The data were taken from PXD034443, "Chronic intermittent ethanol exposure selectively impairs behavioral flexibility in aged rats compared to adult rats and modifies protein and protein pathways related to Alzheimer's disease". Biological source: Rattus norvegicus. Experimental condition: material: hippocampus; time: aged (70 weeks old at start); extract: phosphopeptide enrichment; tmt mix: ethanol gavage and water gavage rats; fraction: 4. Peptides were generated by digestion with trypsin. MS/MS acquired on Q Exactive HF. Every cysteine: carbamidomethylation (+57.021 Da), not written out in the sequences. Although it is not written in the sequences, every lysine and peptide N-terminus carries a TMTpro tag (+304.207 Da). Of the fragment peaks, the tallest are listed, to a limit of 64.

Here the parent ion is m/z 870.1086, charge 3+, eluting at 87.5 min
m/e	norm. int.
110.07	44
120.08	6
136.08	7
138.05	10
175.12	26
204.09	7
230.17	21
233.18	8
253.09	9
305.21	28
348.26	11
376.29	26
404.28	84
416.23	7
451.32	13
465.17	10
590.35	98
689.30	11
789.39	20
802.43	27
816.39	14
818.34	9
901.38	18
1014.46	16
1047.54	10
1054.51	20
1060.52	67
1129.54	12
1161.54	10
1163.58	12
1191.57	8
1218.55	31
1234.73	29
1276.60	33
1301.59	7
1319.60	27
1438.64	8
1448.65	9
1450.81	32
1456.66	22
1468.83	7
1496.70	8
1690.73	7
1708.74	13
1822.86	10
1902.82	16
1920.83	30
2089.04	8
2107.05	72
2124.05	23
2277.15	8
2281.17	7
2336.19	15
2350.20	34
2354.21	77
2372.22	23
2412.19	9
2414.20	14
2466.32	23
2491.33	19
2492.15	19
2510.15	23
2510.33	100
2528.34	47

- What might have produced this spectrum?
  VPEKGDFS[Phospho]PFGNTQGPSR 99%

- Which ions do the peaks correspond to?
  120.08 imm(F) | 175.12 y1 | 305.21 cleaved tag | 376.29 a1 | 404.28 b1 | 416.23 y4 | 816.39 y8 | 1060.52 y10 | 1129.54 y11-98 | 1234.73 b6 | 1276.60 y12-98 | 1448.65 y14-98 | 1450.81 b8-98 | 2107.05 y17-98

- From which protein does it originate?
  Rab3 GTPase-activating protein non-catalytic subunit (Rab3gap2, Q5U1Z0), residues 441 to 458 (not unique: other genes encoding it, 1).

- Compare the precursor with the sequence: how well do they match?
  Theory gives m/z 870.1066; the error is then +2.3 ppm.